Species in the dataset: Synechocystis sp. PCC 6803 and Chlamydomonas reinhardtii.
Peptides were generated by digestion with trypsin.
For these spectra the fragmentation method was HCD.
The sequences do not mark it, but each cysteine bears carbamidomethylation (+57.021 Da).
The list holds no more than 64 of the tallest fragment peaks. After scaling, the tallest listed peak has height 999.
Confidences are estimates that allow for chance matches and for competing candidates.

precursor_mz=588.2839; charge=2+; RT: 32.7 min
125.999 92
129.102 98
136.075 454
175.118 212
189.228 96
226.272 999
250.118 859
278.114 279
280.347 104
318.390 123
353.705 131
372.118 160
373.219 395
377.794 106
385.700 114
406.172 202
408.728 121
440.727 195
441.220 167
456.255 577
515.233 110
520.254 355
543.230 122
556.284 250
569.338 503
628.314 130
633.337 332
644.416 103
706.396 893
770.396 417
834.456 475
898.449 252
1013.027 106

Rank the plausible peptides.
1. NYQHIM[Oxidation]PTR - 0.99

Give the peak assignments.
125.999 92 ?
129.102 98 ?
136.075 454 immonium Y
175.118 212 y1
189.228 96 ?
226.272 999 ?
250.118 859 a2
278.114 279 b2
280.347 104 ?
318.390 123 ?
353.705 131 y6-64^2
372.118 160 ?
373.219 395 y3
377.794 106 ?
385.700 114 y6^2
406.172 202 b3
408.728 121 ?
440.727 195 y7-18^2
441.220 167 y7-17^2
456.255 577 y4-64
515.233 110 a4
520.254 355 y4
543.230 122 b4
556.284 250 precursor-64^2
569.338 503 y5-64
628.314 130 ?
633.337 332 y5
644.416 103 ?
706.396 893 y6-64
770.396 417 y6
834.456 475 y7-64
898.449 252 y7
1013.027 106 ?

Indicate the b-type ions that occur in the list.
b2, b3 and b4.

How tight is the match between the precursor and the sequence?
m/z (calc) = 588.2849; error = -1.8 ppm.

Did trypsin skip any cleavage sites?
Zero.

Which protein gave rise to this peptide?
60S ribosomal protein L27 (CHLRE_17g701650v5, A8IQC1, Chlamydomonas reinhardtii), residues 76 to 84.